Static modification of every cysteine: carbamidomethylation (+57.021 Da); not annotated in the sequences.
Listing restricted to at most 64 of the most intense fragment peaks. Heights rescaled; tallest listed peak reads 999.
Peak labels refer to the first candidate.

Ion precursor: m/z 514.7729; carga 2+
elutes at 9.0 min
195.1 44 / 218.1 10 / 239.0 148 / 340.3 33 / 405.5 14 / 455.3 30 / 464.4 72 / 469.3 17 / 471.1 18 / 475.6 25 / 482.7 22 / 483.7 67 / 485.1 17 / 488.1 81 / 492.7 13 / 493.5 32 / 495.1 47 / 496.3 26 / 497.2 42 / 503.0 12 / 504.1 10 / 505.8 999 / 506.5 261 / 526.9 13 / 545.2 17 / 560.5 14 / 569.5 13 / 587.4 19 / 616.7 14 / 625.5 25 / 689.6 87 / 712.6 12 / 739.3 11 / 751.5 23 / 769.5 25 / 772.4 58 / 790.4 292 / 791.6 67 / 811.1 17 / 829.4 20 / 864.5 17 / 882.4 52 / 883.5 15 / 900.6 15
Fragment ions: 239.0 -> b2, 340.3 -> b3, 455.3 -> y8-H2O^2, 464.4 -> y8^2, 505.8 -> prec-H2O^2, 689.6 -> y6, 751.5 -> b7-H2O, 769.5 -> b7, 772.4 -> y7-H2O, 790.4 -> y7, 791.6 -> y7 iso1, 882.4 -> b8, 883.5 -> b8 iso1
Possible sequences:
1. THTENSVIK (high, 99%)
Modified residues: none
Intensity explained: 66%
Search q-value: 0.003
Measured neutral mass: 1027.531 Da
Specificity: one end was not made by the enzyme
Residues whose order the peaks leave open: E4-V7

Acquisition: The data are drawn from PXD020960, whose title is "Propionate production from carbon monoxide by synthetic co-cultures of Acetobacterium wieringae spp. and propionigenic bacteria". The study's record names Acetobacterium wieringae and Anaerotignum neopropionicum DSM 3847. Cell pellets lysed in SDS buffer with sonication; 60 µg protein run shortly on SDS-PAGE, lane cut into four slices, reduced, alkylated, in-gel trypsin digested, C18 cleanup; nanoLC C18 reversed phase, LTQ-Orbitrap XL positive mode, data-dependent CID MS/MS, label-free quantitation. Sample conditions: strain: Acetobacterium wieringae strain JM + Anaerotignum neopropionicum DSM 3847; material: cell pellet; treatment: carbon monoxide with 20 mM acetate; medium: basal medium with 1 mM formate, 0.1 g/L yeast extract, 20 mM acetate, CO/N2/CO2 (50:30:20) headspace; time: day 4; extract: SDS lysate, in-gel trypsin digest; fraction: gel slice 2. Enzymatic digestion was performed using trypsin. Fragmented by CID. Low-resolution MS/MS; allow 0.5 m/z on fragment masses.